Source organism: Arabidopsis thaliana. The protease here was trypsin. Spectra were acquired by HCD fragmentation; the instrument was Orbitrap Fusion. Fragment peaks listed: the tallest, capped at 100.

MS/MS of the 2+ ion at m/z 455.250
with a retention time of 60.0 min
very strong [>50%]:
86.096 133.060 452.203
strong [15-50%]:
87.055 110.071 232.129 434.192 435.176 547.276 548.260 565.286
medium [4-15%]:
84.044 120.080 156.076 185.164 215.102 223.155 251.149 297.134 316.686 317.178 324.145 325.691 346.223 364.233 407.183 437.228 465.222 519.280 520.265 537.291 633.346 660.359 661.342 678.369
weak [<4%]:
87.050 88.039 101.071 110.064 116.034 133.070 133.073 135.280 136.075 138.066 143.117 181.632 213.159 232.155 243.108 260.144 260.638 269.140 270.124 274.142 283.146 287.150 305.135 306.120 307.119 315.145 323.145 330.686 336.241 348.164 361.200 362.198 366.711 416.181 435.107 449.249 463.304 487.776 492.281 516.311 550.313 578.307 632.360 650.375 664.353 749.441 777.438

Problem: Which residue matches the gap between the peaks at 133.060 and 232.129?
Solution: Taking the difference yields 99.069, in agreement with valine (V), residue mass 99.068.

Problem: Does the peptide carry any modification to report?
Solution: No reportable modification.

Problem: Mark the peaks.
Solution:
84.044	immonium Q-NH3
86.096	immonium L/I
87.055	immonium N
101.071	a1+
110.071	immonium H
116.034	y1-NH3+
133.060	y1+
185.164	int. IV-CO
213.159	int. IV
215.102	y2-NH3+
223.155	int. HI-CO
232.129	y2+
251.149	int. HI
274.142	b4-H2O++
283.146	b4++
287.150	a2+
297.134	b2-H2O+
315.145	b2+
324.145	int. WH
330.686	b5-H2O++
364.233	int. HII
434.192	b3-H2O+
435.176	b3-NH3+
437.228	int. WHI
452.203	b3+
463.304	int. HIIV
537.291	a4+
547.276	b4-H2O+
548.260	b4-NH3+
550.313	int. WHII
565.286	b4+
650.375	a5+
660.359	b5-H2O+
661.342	b5-NH3+
678.369	b5+
749.441	a6+
777.438	b6+

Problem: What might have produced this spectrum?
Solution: QWHIIVN, probability 95%

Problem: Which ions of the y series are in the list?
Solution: y1 and y2.

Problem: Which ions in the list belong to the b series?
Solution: b2, b3, b4, b5 and b6.